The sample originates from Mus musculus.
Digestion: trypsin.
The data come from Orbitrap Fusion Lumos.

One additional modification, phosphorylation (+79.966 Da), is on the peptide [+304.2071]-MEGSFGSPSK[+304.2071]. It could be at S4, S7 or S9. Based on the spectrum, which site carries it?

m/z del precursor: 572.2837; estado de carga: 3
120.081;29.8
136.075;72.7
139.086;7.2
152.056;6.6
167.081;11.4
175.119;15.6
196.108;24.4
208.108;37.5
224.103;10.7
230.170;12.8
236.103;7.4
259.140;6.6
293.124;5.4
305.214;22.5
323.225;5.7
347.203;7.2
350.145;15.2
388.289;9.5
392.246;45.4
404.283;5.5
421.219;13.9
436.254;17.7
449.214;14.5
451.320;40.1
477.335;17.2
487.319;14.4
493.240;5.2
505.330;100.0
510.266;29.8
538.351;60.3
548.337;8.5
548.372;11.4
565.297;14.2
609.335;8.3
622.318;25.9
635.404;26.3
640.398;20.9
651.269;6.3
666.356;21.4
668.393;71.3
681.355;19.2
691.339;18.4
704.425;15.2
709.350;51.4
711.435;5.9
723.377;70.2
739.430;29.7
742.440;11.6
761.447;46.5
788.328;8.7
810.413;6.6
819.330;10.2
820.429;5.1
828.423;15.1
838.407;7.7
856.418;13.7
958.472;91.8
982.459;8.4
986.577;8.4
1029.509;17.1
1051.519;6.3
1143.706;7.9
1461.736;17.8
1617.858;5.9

The site turns out to be S7: [+304.2071]-MEGSFGS[+79.9663]PSK[+304.2071]. The assignment to S7 agrees with y2 at 538.351 and y3 at 635.404, while the assignment to S9 does not. Checked against b4 at 709.350 and b5 at 856.418: S7 fits, no fit for S4.

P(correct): 99%
Ions assigned:
y2	538.35
b4	709.35
y5-H3PO4	761.45
y1	451.32
imm F	120.08
y3	635.40
b3	622.32
intact tag	305.21
a4	681.36
b4-H2O	691.34
b1	436.25
y4-H3PO4	704.43
a5	828.42
b2	565.30
b5	856.42
b7-H3PO4	982.46
b5-H2O	838.41